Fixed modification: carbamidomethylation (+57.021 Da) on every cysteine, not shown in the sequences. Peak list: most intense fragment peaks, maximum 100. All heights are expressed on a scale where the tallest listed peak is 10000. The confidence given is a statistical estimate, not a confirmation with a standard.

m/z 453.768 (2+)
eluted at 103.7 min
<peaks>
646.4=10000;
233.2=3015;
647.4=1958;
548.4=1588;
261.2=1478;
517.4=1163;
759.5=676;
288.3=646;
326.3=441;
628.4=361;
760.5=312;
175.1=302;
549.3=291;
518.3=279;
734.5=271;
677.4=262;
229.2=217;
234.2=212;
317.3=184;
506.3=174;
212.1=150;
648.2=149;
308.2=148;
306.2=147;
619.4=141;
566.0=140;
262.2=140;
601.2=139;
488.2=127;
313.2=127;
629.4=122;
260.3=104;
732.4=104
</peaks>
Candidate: FLESLGIK
Probability correct: 0.99
Intensity explained: 68%
Cleavages seen: 4 of 7
Organism: Bdellovibrio bacteriovorus
Observed mass: 905.521 Da
Peak labels:
y6+: 646.4
a2+: 233.2
b2+: 261.2
y5+: 517.4
y7+: 759.5
y6-H2O+: 628.4
b7+: 760.5
y5+ iso1: 518.3

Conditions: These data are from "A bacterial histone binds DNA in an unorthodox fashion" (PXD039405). Conditions of this sample: organism: Bdellovibrio bacteriovorus; material: cells; extract: sucrose gradient top fraction (soluble cytosolic proteins); method: LTQ Orbitrap Velos, CID, 120 min stepped gradient. The peptides result from digestion with trypsin. Frag. method: CID. MS2 resolution: low (0.5 m/z tolerance).